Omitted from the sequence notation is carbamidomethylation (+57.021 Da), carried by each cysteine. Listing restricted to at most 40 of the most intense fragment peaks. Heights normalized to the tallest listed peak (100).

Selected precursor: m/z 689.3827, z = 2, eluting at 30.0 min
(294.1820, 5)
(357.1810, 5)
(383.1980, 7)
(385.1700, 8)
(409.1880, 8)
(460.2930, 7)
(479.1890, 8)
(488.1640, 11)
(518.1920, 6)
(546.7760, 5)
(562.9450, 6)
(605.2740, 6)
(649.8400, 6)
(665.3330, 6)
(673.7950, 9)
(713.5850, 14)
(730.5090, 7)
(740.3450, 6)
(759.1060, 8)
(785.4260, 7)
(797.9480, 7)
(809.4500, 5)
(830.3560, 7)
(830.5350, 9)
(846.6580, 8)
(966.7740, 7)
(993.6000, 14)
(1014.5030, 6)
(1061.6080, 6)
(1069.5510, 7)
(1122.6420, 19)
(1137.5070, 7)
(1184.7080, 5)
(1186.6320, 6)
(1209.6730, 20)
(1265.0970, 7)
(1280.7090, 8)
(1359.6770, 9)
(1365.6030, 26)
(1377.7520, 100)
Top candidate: PASEYTVSLVAIK
Estimated probability: 90%
Runners-up: nothing close
Formula: C63H104N14O20 | Error: -3.1 ppm | Source protein: Fibronectin (FN1, P02751) | Position in protein: 1058-1070 | Observed mass: 1376.751 Da | Specificity: one end was not made by the enzyme
Fragment assignments:
y8	830.5350
y9	993.6000
y10	1122.6420
y11	1209.6730
y12	1280.7090
b4	385.1700

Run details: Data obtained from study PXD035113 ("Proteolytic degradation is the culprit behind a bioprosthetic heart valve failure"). The sample analysed here came from Homo sapiens. Digestion of the proteins employed trypsin. Instrument | maXis.